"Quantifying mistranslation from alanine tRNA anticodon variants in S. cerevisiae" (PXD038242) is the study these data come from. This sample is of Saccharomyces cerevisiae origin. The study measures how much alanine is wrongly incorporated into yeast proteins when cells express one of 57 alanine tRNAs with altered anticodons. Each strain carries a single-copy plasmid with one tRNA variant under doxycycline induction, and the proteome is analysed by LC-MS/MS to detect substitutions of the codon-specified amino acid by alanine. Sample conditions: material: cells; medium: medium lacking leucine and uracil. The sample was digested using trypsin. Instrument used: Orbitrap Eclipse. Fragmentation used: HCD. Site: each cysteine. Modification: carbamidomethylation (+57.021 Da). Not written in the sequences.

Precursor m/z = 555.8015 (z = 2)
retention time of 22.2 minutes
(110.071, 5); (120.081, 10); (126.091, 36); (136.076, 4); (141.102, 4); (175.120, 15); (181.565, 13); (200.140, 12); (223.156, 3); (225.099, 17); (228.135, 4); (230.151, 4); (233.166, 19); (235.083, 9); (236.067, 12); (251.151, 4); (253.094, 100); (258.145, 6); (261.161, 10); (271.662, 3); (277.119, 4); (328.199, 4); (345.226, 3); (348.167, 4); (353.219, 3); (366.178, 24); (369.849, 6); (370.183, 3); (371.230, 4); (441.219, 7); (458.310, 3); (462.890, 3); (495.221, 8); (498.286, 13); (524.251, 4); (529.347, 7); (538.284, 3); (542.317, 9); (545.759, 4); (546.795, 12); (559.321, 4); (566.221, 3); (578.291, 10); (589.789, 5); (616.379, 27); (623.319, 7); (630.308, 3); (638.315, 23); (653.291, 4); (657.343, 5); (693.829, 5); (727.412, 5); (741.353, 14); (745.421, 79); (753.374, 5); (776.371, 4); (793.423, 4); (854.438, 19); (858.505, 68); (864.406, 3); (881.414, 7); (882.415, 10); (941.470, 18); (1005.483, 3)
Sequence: DHIESAIK[+42.0106]R [confident]
Formula: C47H79N15O16
Monoisotopic mass: 1109.5829 Da
Precursor mass error: +5.0 ppm
Explained intensity: 60%
Bond coverage: 8 of 8
Taxon: Saccharomyces cerevisiae
Residues the ladder does not order: none
Assignments: 110.071 imm. H, 126.091 imm. K(ac)-NH3, 175.120 y1, 223.156 int HI-CO, 225.099 a2, 235.083 b2-H2O, 251.151 int HI, 253.094 b2, 328.199 y2-NH3, 345.226 y2, 348.167 b3-H2O, 366.178 b3, 458.310 y3, 495.221 b4, 498.286 y8^2+, 529.347 y4, 546.795 p-H2O^2+, 616.379 y5, 653.291 b6, 727.412 y6-H2O, 745.421 y6, 858.505 y7